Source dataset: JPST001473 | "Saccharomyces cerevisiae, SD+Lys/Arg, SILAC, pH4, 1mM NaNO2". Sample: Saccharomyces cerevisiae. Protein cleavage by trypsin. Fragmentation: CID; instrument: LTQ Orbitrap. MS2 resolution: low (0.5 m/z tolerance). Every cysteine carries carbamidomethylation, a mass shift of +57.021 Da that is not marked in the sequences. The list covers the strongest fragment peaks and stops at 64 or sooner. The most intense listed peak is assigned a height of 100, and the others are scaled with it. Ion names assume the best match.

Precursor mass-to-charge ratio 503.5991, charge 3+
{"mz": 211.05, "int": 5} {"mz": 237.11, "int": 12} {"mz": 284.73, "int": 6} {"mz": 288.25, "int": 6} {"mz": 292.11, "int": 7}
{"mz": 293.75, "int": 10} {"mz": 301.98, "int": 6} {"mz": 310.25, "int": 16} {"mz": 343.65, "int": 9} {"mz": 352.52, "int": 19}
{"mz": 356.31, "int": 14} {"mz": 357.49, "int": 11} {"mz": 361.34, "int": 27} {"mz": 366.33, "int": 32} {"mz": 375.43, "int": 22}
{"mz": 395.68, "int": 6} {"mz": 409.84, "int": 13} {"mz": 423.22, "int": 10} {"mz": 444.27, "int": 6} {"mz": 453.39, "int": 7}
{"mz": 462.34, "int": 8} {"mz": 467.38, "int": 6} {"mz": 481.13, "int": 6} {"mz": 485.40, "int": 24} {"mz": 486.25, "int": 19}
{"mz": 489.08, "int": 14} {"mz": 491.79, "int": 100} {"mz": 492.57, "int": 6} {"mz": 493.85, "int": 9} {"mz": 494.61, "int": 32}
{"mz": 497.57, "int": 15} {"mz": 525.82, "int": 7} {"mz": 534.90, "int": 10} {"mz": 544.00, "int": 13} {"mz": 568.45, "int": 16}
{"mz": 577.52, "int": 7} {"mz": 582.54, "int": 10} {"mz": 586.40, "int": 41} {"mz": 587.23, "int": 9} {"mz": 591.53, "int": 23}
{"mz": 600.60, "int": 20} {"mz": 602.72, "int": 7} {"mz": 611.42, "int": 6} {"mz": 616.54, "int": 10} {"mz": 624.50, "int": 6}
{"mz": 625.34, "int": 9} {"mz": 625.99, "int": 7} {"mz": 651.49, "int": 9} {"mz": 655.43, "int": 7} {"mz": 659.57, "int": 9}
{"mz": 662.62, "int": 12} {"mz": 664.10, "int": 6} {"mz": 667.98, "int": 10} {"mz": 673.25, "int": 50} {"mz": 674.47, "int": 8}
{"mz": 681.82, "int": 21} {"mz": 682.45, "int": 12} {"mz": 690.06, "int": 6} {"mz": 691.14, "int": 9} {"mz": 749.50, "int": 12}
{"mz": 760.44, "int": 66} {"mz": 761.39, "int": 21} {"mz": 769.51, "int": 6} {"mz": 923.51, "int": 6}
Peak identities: y2 +YK at 310.25 | y3 +I at 423.22 | y6 +SSY at 760.44 | y9^2 +ETY at 577.52 | b3 +ARK at 356.31 | b4 +E at 485.40 | b6 +TY at 749.50 | b6^2 at 375.43 | b9^2 +SSY at 544.00 | b10^2 +I at 600.60 | b11^2 +Y at 681.82 | y5-H2O at 655.43 | b4-H2O at 467.38 | b6-H2O^2 at 366.33 | b7-H2O^2 at 409.84 | b9-H2O^2 at 534.90 | b10-H2O^2 at 591.53 | b5^2 or y4^2 at 293.75 | y7^2 or b8^2 at 462.34 | y4 or b5 at 586.40 | y5 or b11-H2O^2 at 673.25 | y6 13C at 761.39
Likeliest peptide: ARKETYSSYIYK
Est. probability: 0.99
Modified residues: none | Chemical formula: C69H105N17O21 | Calculated monoisotopic mass: 1507.7671 Da | Precursor mass error: +5.5 ppm | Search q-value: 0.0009 | Residues the ladder does not order: A1-K3, T5-Y6, S7-Y9